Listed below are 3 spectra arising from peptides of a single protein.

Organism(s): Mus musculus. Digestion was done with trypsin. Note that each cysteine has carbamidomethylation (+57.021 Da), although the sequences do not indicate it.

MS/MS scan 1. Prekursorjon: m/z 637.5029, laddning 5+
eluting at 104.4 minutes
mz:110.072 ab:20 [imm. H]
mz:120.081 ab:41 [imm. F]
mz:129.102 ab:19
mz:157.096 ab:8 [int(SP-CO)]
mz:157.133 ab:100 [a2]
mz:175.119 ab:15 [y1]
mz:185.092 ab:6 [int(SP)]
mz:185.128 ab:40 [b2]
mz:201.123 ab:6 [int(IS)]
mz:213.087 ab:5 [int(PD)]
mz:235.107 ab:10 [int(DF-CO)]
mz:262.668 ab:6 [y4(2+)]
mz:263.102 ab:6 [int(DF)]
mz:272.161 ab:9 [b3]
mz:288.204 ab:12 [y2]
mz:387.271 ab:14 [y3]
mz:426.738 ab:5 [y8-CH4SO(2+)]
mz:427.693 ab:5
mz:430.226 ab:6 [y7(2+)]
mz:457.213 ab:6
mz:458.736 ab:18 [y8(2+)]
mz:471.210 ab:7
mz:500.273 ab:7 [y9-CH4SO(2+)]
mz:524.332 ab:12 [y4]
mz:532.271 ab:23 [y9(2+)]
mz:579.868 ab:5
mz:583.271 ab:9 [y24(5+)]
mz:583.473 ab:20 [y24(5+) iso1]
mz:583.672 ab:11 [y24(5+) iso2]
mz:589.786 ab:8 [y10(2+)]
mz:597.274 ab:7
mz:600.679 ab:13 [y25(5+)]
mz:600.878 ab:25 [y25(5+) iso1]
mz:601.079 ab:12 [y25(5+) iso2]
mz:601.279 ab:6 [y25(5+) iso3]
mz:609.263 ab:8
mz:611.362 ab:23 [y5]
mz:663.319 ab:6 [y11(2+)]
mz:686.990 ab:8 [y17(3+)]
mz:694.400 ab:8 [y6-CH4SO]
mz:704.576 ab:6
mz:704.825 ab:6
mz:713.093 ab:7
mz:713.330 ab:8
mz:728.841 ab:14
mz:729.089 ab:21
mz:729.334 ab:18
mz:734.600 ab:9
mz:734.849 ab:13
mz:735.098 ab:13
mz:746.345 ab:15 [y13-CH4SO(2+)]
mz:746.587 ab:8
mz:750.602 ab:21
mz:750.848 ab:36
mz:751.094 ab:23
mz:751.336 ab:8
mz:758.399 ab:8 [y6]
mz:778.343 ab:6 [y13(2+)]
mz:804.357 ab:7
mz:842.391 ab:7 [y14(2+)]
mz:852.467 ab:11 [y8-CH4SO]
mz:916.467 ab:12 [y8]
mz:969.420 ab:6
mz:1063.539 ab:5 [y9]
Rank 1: AISPDKDNFHFEVKDDFDFGTM(ox)SHVIR (prob. 0.99)

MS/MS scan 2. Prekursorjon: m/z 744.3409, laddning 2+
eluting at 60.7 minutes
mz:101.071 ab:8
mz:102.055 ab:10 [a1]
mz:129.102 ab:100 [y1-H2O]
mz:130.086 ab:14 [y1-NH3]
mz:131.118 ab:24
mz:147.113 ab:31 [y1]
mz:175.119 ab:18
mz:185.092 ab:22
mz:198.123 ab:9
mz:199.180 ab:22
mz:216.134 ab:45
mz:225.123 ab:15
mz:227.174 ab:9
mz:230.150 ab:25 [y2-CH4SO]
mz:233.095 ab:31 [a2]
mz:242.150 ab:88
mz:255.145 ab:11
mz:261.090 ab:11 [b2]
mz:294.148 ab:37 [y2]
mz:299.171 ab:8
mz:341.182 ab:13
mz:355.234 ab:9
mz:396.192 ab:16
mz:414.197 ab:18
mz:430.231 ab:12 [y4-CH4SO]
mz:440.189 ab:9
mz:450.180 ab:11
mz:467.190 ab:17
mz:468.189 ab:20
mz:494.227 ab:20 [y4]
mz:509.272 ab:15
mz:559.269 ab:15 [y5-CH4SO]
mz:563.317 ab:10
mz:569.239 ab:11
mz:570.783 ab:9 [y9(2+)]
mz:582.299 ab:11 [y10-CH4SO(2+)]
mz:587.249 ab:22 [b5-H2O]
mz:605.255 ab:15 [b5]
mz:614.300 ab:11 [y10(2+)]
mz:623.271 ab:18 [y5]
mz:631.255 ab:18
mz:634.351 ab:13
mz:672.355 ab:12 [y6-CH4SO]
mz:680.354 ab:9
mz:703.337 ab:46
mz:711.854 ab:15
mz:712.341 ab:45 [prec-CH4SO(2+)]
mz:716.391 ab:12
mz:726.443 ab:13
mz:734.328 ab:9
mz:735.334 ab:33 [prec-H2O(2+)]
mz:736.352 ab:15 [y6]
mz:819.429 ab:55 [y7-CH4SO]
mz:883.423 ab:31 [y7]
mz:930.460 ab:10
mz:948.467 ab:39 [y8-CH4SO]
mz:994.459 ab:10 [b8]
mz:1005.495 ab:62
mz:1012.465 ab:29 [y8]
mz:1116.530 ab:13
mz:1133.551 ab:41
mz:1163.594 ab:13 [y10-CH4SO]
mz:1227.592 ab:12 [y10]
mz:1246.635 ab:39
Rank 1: EMSKEFIEAEM(ox)K (prob. 0.99)

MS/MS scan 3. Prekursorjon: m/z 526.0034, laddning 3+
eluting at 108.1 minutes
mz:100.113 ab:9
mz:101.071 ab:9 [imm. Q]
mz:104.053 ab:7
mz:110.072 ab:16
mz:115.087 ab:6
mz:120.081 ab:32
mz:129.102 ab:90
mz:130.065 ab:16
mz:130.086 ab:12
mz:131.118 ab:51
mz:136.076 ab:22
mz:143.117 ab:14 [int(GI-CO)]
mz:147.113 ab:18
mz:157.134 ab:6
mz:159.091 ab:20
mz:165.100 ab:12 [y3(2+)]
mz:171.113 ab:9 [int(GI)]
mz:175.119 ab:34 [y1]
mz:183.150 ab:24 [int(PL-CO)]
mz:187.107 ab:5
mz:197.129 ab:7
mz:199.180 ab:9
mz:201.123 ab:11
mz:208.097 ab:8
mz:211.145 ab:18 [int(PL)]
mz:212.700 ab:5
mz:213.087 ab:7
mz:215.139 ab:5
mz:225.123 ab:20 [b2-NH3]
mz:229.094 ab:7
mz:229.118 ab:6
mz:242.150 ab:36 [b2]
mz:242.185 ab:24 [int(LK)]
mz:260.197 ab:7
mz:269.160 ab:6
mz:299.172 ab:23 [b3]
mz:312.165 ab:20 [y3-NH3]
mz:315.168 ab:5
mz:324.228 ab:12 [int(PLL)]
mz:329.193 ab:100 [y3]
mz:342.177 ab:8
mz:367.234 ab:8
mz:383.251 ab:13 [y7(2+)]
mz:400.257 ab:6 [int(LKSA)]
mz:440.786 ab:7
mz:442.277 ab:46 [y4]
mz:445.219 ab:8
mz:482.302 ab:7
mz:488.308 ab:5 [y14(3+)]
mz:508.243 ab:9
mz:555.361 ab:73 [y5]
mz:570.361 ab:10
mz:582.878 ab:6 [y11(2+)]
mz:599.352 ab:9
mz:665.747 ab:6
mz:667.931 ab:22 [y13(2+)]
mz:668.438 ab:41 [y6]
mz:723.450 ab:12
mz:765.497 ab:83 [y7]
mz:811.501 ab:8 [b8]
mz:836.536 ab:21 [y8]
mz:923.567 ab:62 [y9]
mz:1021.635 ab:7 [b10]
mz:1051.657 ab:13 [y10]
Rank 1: LQGILKSAPLLLPGR (prob. 0.99)

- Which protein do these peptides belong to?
  NAD(P) transhydrogenase, mitochondrial (Nnt, Q61941).

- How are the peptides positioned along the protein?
  EMSKEFIEAEMK (291-302), AISPDKDNFHFEVKDDFDFGTMSHVIR (398-424), LQGILKSAPLLLPGR (763-777).

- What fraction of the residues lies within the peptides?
  covered=54; length=1086 residues; coverage=5%